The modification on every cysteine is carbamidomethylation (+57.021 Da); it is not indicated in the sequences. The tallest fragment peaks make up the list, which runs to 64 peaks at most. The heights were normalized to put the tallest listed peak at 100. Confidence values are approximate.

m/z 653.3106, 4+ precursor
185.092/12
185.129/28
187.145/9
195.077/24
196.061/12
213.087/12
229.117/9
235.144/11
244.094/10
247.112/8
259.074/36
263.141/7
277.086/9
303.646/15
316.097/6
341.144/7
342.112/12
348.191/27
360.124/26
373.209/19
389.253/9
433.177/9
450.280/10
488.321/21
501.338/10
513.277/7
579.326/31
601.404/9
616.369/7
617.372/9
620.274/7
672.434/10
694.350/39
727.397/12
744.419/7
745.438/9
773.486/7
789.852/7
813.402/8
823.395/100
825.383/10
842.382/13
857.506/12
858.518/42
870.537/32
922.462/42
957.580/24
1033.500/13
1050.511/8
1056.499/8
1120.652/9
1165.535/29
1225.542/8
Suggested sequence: EM(+15.99)TLNDGHTFVALDQVEDEFKR
Confidence: 0.90
Mods: oxidation on M2; Elemental formula: C112H172N30O40S; Calculated monoisotopic mass: 2609.2068 Da; Error: +2.5 ppm; Measured neutral mass: 2609.213 Da
Ion assignments:
213.09,b2-CH4SO
259.07,b2-H2O
277.09,b2
360.12,b3-H2O
450.28,y3
579.33,y4
694.35,y5
823.40,y6
922.46,y7
1033.50,y8-NH3
1050.51,y8
1165.54,y9
Likely co-fragmented peptide: ALYVLQDAGLIK, 2+, precursor 652.38. Ions: b2 185.13, b3 348.19, y5 501.34, y6 616.37, y7 744.42, y8 857.51

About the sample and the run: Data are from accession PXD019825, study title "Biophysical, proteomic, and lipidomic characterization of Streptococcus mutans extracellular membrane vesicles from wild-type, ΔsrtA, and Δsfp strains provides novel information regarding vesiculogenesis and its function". Organism: Streptococcus mutans serotype C. Sample conditions: material: cytoplasmic membrane; medium: Terleckyj defined medium; genotype: sfp deletion. Digestion: trypsin. Mass spectrometer: Q Exactive HF.